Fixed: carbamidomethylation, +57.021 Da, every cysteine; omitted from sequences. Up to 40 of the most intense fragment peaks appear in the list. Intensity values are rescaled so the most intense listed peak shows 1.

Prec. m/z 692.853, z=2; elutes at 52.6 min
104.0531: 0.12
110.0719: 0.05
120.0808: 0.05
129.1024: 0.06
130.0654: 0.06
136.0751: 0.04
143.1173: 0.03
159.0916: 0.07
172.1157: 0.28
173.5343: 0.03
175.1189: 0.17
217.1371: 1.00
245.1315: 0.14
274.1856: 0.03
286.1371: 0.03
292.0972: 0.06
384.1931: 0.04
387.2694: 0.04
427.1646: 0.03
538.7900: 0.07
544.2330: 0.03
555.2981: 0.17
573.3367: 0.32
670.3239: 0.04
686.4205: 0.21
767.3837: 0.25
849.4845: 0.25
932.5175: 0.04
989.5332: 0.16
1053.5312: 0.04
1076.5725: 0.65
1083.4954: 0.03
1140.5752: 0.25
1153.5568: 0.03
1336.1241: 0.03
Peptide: MISGM(ox)YLGEIVR, probability 0.99
Explained intensity: 68% | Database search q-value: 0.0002 | Order taken from the database: M1-I2, G4-M5, G8-E9
Annotated peaks:
104.0531: 0.12 "imm. M"
110.0719: 0.05 "?"
120.0808: 0.05 "?"
129.1024: 0.06 "?"
130.0654: 0.06 "?"
136.0751: 0.04 "imm. Y"
143.1173: 0.03 "?"
159.0916: 0.07 "?"
172.1157: 0.28 "?"
173.5343: 0.03 "?"
175.1189: 0.17 "y1"
217.1371: 1.00 "a2"
245.1315: 0.14 "b2"
274.1856: 0.03 "y2"
286.1371: 0.03 "?"
292.0972: 0.06 "internal SGM(ox)"
384.1931: 0.04 "?"
387.2694: 0.04 "y3"
427.1646: 0.03 "?"
538.7900: 0.07 "?"
544.2330: 0.03 "?"
555.2981: 0.17 "?"
573.3367: 0.32 "y5"
670.3239: 0.04 "?"
686.4205: 0.21 "y6"
767.3837: 0.25 "?"
849.4845: 0.25 "y7"
932.5175: 0.04 "y8-64"
989.5332: 0.16 "?"
1053.5312: 0.04 "y9"
1076.5725: 0.65 "y10-64"
1083.4954: 0.03 "?"
1140.5752: 0.25 "y10"
1153.5568: 0.03 "?"
1336.1241: 0.03 "?"

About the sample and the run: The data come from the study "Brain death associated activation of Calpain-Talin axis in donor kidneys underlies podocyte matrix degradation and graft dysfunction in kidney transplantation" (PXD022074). Biological source: Homo sapiens. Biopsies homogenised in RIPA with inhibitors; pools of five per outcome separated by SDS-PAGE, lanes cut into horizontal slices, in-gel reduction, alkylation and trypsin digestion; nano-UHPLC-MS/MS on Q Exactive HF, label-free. The sample: run type: fraction series; material: kidney cortex biopsy, pooled; fraction: gel slice 07. Proteolysis: trypsin. Instrument: Q Exactive HF.